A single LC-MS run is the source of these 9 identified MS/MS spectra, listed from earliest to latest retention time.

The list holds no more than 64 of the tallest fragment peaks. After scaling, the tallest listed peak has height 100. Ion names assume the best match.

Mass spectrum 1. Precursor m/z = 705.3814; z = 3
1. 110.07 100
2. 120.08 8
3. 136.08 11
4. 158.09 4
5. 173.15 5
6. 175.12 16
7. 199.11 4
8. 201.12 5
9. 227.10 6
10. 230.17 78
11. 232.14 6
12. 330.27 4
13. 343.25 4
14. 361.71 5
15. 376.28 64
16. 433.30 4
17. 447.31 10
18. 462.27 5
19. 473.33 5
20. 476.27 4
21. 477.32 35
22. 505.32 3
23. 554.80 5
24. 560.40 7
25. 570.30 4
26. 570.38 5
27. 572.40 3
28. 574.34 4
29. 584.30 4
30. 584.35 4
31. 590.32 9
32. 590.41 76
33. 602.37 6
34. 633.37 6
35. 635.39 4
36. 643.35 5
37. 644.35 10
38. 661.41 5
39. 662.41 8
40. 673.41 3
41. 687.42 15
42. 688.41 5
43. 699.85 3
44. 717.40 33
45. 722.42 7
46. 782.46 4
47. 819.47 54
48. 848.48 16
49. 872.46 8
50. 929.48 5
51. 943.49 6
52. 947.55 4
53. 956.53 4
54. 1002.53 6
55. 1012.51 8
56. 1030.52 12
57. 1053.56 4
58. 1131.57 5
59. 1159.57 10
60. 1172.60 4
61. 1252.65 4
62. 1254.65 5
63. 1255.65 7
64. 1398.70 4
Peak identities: {"110.07": "imm(H)", "230.17": "whole tag", "376.28": "y1+", "848.48": "y5+", "1030.52": "b8+", "644.35": "b4+", "447.31": "y2+", "872.46": "b6+", "1012.51": "b8-H2O+", "560.40": "y3+", "1002.53": "a8+", "929.48": "b7+", "947.55": "y6+", "584.30": "b9++"}
Interpretation: [TMT6plex]-AVEDIDGTHVC[Carbamidomethyl]QLAK[TMT6plex] - very strong, 99%
Calculated monoisotopic mass: 2113.1243 Da | Backbone bonds with an ion: 9 of 14 | From protein: Integrin beta-4 (Itgb4, A2A863) | Protein's organism: Mus musculus | Residues whose order the peaks leave open: A1-D4, I5-D6, C11-Q12

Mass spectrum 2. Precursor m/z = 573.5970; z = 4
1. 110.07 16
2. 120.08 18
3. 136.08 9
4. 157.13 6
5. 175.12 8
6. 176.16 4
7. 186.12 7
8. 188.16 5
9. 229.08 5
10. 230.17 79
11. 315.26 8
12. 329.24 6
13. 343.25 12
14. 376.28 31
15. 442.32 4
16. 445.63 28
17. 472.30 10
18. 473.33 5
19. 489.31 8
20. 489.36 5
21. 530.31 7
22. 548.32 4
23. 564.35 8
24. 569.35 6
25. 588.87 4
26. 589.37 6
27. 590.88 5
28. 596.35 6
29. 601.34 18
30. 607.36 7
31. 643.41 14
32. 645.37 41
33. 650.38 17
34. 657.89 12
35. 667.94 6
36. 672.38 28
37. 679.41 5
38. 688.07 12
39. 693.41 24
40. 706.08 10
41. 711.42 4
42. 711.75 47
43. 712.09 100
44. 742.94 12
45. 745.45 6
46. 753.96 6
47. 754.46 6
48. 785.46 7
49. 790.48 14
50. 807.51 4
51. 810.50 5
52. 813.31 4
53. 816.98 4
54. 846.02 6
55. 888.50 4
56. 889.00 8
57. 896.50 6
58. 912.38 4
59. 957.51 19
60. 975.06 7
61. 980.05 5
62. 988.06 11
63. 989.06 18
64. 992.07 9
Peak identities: {"230.17": "whole tag", "376.28": "y1+", "445.63": "y8+++", "672.38": "b4+", "693.41": "b9++", "957.51": "b7+", "601.34": "b3+", "120.08": "imm(F)", "650.38": "y14+++", "643.41": "y4-NH3+", "790.48": "y5-NH3+", "657.89": "b8++", "343.25": "b1+", "742.94": "b10++", "472.30": "b2+", "489.31": "y7++", "564.35": "y12+++", "315.26": "a1+", "607.36": "y13+++", "530.31": "GDK[TMT6plex] internal", "975.06": "y14++", "785.46": "b5+", "754.46": "y10++ 13C", "569.35": "precursor-NH3++++", "745.45": "y10-NH3++", "753.96": "y10++", "846.02": "y12++", "667.94": "y8++", "810.50": "y11++", "807.51": "y5+"}
Interpretation: [TMT6plex]-IEEALGDK[TMT6plex]AVFAGRK[TMT6plex] - very strong, 99%
Calculated monoisotopic mass: 2290.3618 Da | Backbone bonds with an ion: 10 of 14 | From protein: Beta-enolase (Eno3, P21550) | Protein's organism: Mus musculus | Residues whose order the peaks leave open: G6-D7, F11-R14

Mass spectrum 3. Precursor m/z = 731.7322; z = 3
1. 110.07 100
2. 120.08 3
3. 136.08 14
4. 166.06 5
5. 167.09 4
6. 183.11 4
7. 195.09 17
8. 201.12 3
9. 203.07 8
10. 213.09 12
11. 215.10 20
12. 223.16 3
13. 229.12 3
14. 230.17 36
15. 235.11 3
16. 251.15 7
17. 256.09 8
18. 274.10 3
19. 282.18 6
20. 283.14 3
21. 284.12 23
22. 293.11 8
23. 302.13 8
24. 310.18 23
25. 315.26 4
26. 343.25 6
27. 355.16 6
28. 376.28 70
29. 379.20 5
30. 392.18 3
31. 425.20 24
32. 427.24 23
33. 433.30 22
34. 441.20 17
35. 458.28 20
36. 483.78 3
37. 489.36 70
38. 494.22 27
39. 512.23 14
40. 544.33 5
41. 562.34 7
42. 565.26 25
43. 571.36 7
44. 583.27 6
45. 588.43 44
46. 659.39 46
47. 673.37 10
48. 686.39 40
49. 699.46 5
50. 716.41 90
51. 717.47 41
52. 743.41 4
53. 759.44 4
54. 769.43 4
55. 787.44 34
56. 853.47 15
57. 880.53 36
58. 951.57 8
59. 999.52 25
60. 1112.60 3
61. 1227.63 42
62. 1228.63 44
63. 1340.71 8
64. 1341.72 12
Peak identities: {"110.07": "imm(H)", "716.41": "y5+", "376.28": "y1+", "659.39": "y4+", "1228.63": "b9+ 13C", "1227.63": "b9+", "686.39": "b4+", "230.17": "whole tag", "787.44": "b5+", "999.52": "b7+", "427.24": "y6++", "284.12": "GPE internal", "433.30": "y2+", "458.28": "b2+", "195.09": "HG internal", "441.20": "PDID internal", "853.47": "y6+", "1341.72": "b10+ 13C", "213.09": "PD internal", "1340.71": "b10+", "571.36": "b3+", "251.15": "IH internal", "562.34": "y3+", "343.25": "b1+", "544.33": "y3-H2O+", "769.43": "b5-H2O+", "315.26": "a1+", "759.44": "a5+", "167.09": "HG-CO internal", "201.12": "DI-CO internal", "229.12": "DI internal", "1112.60": "b8+", "483.78": "y7++", "223.16": "IH-CO internal"}
Interpretation: [TMT6plex]-LDIDTPDIDIHGPEGK[TMT6plex] - very strong, 99%
Calculated monoisotopic mass: 2192.1731 Da | Backbone bonds with an ion: 14 of 15 | From protein: AHNAK nucleoprotein (Ahnak, E9Q616) | Protein's organism: Mus musculus | Residues whose order the peaks leave open: P6-D7

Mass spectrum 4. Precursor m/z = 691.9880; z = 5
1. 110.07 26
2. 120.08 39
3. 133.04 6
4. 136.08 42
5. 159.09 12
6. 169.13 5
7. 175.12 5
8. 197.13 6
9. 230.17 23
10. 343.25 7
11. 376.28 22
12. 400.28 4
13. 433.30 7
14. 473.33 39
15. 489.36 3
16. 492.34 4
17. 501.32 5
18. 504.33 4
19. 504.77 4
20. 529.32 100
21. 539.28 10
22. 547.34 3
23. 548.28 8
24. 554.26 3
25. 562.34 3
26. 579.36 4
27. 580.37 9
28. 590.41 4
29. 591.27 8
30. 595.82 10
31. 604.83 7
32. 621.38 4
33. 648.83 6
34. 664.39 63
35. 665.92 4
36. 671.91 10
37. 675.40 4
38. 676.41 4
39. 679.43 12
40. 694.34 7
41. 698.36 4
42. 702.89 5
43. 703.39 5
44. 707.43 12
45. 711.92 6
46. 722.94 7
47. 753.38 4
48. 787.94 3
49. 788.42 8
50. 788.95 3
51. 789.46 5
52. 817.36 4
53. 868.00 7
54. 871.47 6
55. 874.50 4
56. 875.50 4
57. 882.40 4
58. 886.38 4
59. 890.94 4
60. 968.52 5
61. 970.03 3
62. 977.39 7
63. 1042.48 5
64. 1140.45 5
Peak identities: {"136.08": "imm(Y)", "120.08": "imm(F)", "110.07": "imm(H)", "230.17": "whole tag", "376.28": "y1+", "707.43": "y8++", "671.91": "y7++", "539.28": "b8-H2O++", "595.82": "b9-H2O++", "548.28": "b8++", "868.00": "y11++", "604.83": "b9++", "343.25": "b1+", "871.47": "b6+", "703.39": "b11++ 13C", "702.89": "b11++", "621.38": "y6++", "504.77": "b7++", "492.34": "y4++", "788.95": "y9++", "787.94": "b13++", "970.03": "y13++"}
Interpretation: [TMT6plex]-IELNDGHSIPVLGFGTYATEEHLK[TMT6plex]K[TMT6plex] - very strong, 99%
Calculated monoisotopic mass: 3454.9069 Da | Backbone bonds with an ion: 15 of 24 | From protein: Aldo-keto reductase family 1 member C18 (Akr1c18, Q8K023) | Protein's organism: Mus musculus | Residues whose order the peaks leave open: E2-G6, P10-V11, G15-T16, H22-K24
Probable second peptide in the scan: [TMT6plex]-FGIQAQMVTTDFQK[TMT6plex]/3 at m/z 691.38, with y2+ 504.33, b3+ 547.34, b4+ 675.40, b6+ 874.50, y6+ 968.52

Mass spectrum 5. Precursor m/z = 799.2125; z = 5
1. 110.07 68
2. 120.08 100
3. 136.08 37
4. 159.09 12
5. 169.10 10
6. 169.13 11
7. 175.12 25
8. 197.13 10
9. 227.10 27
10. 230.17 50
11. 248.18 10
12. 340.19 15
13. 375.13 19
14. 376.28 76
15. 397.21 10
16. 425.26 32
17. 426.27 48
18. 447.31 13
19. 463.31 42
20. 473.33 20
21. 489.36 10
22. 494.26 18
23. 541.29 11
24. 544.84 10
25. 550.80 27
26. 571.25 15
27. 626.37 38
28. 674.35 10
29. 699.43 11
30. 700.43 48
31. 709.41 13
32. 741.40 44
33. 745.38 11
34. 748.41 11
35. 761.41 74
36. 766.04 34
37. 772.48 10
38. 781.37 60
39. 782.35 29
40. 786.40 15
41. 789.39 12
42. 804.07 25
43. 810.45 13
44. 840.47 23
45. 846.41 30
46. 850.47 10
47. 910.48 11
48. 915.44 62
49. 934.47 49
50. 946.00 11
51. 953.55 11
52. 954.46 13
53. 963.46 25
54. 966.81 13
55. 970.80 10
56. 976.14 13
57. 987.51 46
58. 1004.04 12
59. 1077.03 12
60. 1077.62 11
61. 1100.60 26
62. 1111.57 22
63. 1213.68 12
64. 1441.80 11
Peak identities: {"120.08": "imm(F)", "376.28": "y1+", "110.07": "imm(H)", "230.17": "whole tag", "934.47": "b6+", "741.40": "y4+", "463.31": "y2+", "626.37": "y3+", "136.08": "imm(Y)", "846.41": "b12++", "963.46": "b14++", "840.47": "y5+", "954.46": "b14-H2O++", "976.14": "b23+++", "1077.03": "b16++", "789.39": "b11++", "953.55": "y6+", "748.41": "b4+"}
Interpretation: [TMT6plex]-ELFEADPERFNNFSLNLNTNHGHILVDYSK[TMT6plex] - strong, 90%
Calculated monoisotopic mass: 3991.0270 Da | Backbone bonds with an ion: 13 of 29 | Residues whose order the peaks leave open: E1-E4, A5-D6, P7-N11, F13-S14, L15-N16, L17-H23

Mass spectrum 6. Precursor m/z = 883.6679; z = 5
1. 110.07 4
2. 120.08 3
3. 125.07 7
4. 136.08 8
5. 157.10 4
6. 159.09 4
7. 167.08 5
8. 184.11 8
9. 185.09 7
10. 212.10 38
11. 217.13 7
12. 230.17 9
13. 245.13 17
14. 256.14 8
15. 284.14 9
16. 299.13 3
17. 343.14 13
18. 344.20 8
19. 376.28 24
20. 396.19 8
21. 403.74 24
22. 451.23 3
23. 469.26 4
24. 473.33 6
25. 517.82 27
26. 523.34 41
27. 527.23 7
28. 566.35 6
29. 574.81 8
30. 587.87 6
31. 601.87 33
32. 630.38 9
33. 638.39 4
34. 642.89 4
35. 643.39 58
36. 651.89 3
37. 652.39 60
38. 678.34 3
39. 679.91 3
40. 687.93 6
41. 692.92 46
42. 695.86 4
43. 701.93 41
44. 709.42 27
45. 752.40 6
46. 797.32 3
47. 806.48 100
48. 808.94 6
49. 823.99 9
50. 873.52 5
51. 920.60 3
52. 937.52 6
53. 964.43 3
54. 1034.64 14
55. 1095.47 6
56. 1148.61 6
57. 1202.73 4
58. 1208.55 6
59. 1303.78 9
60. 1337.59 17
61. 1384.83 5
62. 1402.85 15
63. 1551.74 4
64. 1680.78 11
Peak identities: {"806.48": "y4+", "652.39": "b8++", "643.39": "b8-H2O++", "692.92": "b9-H2O++", "523.34": "y2+", "701.93": "b9++", "212.10": "NP internal", "601.87": "b7++", "709.42": "y3+", "517.82": "b5++", "403.74": "y4++", "376.28": "y1+", "245.13": "PF internal", "1402.85": "b9+", "1034.64": "b5+", "343.14": "PNM internal", "284.14": "PW internal", "823.99": "b11++", "1303.78": "b8+", "230.17": "whole tag", "344.20": "VPF internal", "136.08": "imm(Y)", "184.11": "NP-CO internal", "396.19": "PSPN internal", "574.81": "y7++", "256.14": "PW-CO internal", "217.13": "PF-CO internal", "527.23": "PSPNM internal", "185.09": "PS internal", "1148.61": "y7+", "566.35": "b6++", "937.52": "y5+", "167.08": "PS-H2O internal", "873.52": "b12++", "1384.83": "b9-H2O+", "1202.73": "b7+", "110.07": "imm(H)", "159.09": "imm(W)", "157.10": "PS-CO internal", "469.26": "y5++", "920.60": "b4+", "678.34": "PISGWH internal", "120.08": "imm(F)", "299.13": "SPN internal"}
Interpretation: [TMT6plex]-K[TMT6plex]IGYNPATVPFVPISGWHGDNMLEPSPNMPWFK[TMT6plex] - strong, 90%
Calculated monoisotopic mass: 4413.3051 Da | Backbone bonds with an ion: 14 of 32 | From protein: Elongation factor 1-alpha 2 (Eef1a2, P62631) | Protein's organism: Mus musculus | Residues whose order the peaks leave open: K1-Y4, P10-F11, P13-S26, P27-N28

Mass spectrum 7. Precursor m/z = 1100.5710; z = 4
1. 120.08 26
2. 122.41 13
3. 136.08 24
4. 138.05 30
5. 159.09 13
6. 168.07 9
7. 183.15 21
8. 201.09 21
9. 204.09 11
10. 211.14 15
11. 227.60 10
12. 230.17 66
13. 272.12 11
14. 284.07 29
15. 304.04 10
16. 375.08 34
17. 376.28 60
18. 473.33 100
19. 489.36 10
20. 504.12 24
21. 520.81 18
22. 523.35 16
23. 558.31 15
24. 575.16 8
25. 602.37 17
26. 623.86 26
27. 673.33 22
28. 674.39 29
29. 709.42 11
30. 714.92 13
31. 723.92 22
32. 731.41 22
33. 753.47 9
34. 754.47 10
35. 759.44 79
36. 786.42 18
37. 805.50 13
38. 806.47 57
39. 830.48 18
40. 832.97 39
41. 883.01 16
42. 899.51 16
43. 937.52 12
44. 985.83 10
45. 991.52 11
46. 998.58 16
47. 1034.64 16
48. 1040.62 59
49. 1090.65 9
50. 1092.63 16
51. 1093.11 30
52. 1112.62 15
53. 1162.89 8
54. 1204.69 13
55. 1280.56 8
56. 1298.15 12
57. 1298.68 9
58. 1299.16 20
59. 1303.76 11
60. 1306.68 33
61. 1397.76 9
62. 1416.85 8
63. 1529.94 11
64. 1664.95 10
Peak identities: {"759.44": "b10++", "230.17": "whole tag", "376.28": "y1+", "806.47": "y4+", "832.97": "b11++", "1306.68": "y9+", "674.39": "b8++", "120.08": "imm(F)", "623.86": "b7++", "136.08": "imm(Y)", "723.92": "b9++", "523.35": "y2+", "1034.64": "b5+", "714.92": "b9-H2O++", "159.09": "imm(W)", "937.52": "y5+", "709.42": "y3+", "1664.95": "b11+"}
Interpretation: [TMT6plex]-K[TMT6plex]IGYNPDTVAFVPISGWNGDNM[Oxidation]LEPSANMPWFK[TMT6plex] - strong, 90%
Calculated monoisotopic mass: 4398.2426 Da | Backbone bonds with an ion: 12 of 32 | From protein: Elongation factor 1-alpha 1 (Eef1a1, P10126) | Protein's organism: Mus musculus | Residues whose order the peaks leave open: K1-N5, P6-D7, V12-E24, P25-N28

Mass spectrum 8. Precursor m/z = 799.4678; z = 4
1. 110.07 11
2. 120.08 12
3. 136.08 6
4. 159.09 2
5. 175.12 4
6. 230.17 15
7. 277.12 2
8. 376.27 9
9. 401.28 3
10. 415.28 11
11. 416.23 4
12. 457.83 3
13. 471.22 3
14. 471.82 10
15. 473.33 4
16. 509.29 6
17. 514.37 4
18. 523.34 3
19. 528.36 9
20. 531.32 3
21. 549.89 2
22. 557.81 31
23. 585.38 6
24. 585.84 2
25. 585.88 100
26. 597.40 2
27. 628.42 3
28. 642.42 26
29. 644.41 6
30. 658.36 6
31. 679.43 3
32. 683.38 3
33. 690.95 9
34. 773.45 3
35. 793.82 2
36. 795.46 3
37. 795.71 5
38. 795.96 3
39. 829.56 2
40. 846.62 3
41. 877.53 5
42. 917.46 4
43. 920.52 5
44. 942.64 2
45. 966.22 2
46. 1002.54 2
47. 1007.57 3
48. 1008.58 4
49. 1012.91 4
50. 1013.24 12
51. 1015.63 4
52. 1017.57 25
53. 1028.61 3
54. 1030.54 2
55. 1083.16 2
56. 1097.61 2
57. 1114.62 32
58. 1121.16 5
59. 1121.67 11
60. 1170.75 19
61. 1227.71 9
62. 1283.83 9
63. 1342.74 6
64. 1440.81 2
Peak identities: {"230.17": "whole tag", "376.27": "y1+", "658.36": "b4+", "136.08": "imm(Y)", "416.23": "b2+", "917.46": "b6+", "679.43": "y11+++", "846.62": "y3+", "1030.54": "b7+", "597.40": "y6++", "1083.16": "y12++"}
Interpretation: [TMT6plex]-ADLEMQIENLK[TMT6plex]EELAYLK[TMT6plex]K[TMT6plex] - strong, 90%
Calculated monoisotopic mass: 3193.8444 Da | Backbone bonds with an ion: 8 of 18 | Residues whose order the peaks leave open: A1-D2, L3-E4, M5-Q6, N9-E13, L14-Y16, L17-K18
Probable second peptide in the scan: [TMT6plex]-LK[TMT6plex]ELIDLPPFEIVTGVR/3 at m/z 799.82, with y1+ 175.12, y5+ 531.32, y6+ 644.41, y7+ 773.45, b3+ 829.56, y8+ 920.52, b4+ 942.64, y9+ 1017.57, y10+ 1114.62, b6+ 1170.75, y11+ 1227.71, b7+ 1283.83, y12+ 1342.74

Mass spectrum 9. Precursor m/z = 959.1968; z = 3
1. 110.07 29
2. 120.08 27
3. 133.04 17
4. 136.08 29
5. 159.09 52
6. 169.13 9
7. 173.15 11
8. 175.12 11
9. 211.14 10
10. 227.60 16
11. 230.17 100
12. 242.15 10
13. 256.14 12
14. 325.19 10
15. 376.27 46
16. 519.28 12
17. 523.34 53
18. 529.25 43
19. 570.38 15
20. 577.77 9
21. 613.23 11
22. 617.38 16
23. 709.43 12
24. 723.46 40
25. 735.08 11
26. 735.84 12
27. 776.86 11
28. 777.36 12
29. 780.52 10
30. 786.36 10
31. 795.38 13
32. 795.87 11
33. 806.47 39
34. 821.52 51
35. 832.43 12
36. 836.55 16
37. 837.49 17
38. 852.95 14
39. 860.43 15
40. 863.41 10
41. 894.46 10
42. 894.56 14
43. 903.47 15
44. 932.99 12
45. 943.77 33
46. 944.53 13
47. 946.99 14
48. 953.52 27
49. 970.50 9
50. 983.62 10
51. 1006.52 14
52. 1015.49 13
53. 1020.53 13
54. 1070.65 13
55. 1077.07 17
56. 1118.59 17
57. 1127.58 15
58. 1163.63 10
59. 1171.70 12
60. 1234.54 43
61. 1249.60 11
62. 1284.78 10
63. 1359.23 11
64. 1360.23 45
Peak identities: {"230.17": "whole tag", "523.34": "y2+", "821.52": "y10++", "376.27": "y1+", "1234.54": "b9+", "723.46": "y4+", "953.52": "precursor-NH3+++", "120.08": "imm(F)", "1118.59": "b16-H2O++", "1077.07": "b15++", "836.55": "y5+", "903.47": "b12++", "1127.58": "b16++", "852.95": "b11++", "946.99": "b13++", "1070.65": "y7+", "1020.53": "b14++", "1171.70": "y8+", "519.28": "b3+", "1284.78": "y9+", "894.46": "b12-H2O++", "983.62": "y6+"}
Interpretation: [TMT6plex]-GMTENEVEDK[TMT6plex]LTSFITVFK[TMT6plex] - very strong, 98%
Calculated monoisotopic mass: 2874.5657 Da | Backbone bonds with an ion: 11 of 18 | From protein: Cullin-2 (Cul2, Q9D4H8) | Protein's organism: Mus musculus | Residues whose order the peaks leave open: G1-T3, E4-D9

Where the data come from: This sample is of Mus musculus origin. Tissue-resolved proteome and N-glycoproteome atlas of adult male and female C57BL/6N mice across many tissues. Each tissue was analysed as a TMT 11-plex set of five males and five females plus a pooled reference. The sample: strain: C57BL/6N; sex: male and female mixed in TMT set. Proteins were digested with trypsin. How were the spectra acquired? On Orbitrap Exploris 240, using HCD.